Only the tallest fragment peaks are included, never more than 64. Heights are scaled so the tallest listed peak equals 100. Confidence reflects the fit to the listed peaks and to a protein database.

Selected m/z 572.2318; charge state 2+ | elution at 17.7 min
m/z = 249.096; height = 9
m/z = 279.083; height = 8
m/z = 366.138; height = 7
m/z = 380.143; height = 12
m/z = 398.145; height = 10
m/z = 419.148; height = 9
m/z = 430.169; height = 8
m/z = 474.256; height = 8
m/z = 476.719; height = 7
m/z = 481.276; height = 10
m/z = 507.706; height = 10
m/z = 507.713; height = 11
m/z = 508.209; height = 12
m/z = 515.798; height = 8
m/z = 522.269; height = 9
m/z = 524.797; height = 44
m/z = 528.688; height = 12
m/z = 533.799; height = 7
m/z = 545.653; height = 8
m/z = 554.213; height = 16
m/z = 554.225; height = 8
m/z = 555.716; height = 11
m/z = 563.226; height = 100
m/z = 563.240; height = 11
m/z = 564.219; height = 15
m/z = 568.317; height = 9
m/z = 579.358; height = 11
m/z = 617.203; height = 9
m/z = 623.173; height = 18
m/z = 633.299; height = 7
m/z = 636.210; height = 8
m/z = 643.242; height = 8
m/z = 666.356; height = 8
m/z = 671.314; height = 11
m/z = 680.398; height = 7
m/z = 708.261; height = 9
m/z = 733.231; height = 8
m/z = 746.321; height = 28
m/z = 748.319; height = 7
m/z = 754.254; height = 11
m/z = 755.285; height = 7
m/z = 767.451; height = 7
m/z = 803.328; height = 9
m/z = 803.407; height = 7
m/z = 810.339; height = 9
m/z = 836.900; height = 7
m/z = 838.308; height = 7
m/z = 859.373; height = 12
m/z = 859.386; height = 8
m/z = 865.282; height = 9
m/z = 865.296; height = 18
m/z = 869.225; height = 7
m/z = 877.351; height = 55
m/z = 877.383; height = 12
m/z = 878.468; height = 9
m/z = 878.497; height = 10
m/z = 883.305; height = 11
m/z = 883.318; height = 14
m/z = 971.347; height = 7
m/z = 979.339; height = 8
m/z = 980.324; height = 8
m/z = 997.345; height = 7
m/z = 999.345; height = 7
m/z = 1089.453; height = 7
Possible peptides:
1. EHMY[+79.9663]LENK | 99%
Explained intensity: 41%; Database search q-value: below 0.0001; Neutral mass: 1142.449 Da
Assigned peaks: 249.096 (b2-H2O) | 380.143 (b3-H2O) | 398.145 (b3) | 430.169 (y6-H2O++) | 507.713 (y7++) | 563.226 (parent-H2O++) | 617.203 (internal-MY[+79.9663]LE) | 623.173 (b4-H2O) | 746.321 (y5) | 754.254 (b5) | 865.296 (b6-H2O) | 877.351 (y6) | 883.305 (b6) | 979.339 (b7-H2O) | 980.324 (b7-NH3) | 997.345 (b7)

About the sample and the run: Organism(s): Homo sapiens. Sample details: strain: HEK293T; material: cell lysate; extract: TiO2 phosphopeptide enrichment. Protein digestion was performed with trypsin.